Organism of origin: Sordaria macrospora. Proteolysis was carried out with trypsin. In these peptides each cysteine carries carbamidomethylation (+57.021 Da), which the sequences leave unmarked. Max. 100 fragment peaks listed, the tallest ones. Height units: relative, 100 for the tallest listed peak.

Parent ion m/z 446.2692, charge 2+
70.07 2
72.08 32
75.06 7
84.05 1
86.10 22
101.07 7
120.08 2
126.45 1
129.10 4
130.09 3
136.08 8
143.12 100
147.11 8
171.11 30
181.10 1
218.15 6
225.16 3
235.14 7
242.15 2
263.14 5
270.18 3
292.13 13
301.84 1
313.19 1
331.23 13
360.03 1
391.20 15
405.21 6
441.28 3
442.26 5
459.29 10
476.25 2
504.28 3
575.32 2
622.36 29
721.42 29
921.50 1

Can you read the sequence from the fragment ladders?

Precursor: m/z 446.2692; charge: 2+; neutral mass: 890.524 Da.

y ladder, read from the C-terminal end, beginning with water plus a proton (19.018):
y1 147.11: +128.09 = K
y2 218.15: +71.04 = A
y3 331.23: +113.08 = L/I
y4 459.29: +128.06 = Q
y5 622.36: +163.07 = Y
y6 721.42: +99.06 = V
Whole peptide (MH+) minus the last y ion: 170.11 = a mass that would fit A + V, or G + L/I

Starting from a proton (1.007), the b series reads from the N-terminus:
b2 171.11: +170.10 = a mass that would fit A + V, or G + L/I
b3 270.18: +99.07 = V

What the steps support is [170.10 Da]VYQLAK; they leave the rest open. Each L may be isoleucine.

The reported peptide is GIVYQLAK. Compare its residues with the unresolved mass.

170.10 = GI (calculated 170.106)
Calculated mass 890.523 Da; observed 890.524 Da.

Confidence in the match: 0.99
Peaks accounted for: 143.12 (a2+), 72.08 (imm. V), 171.11 (b2+), 622.36 (y5+), 721.42 (y6+), 86.10 (imm. L/I), 391.20 (int. VYQ), 331.23 (y3+), 292.13 (int. YQ), 459.29 (y4+), 136.08 (imm. Y), 147.11 (y1+), 235.14 (int. VY-CO), 101.07 (imm. Q), 405.21 (int. YQL), 218.15 (y2+), 263.14 (int. VY), 442.26 (y4-NH3+), 129.10 (y1-H2O+), 504.28 (int. IVYQ), 130.09 (y1-NH3+), 441.28 (y4-H2O+), 270.18 (b3+), 242.15 (int. QL), 313.19 (int. QLA), 84.05 (imm. Q-NH3)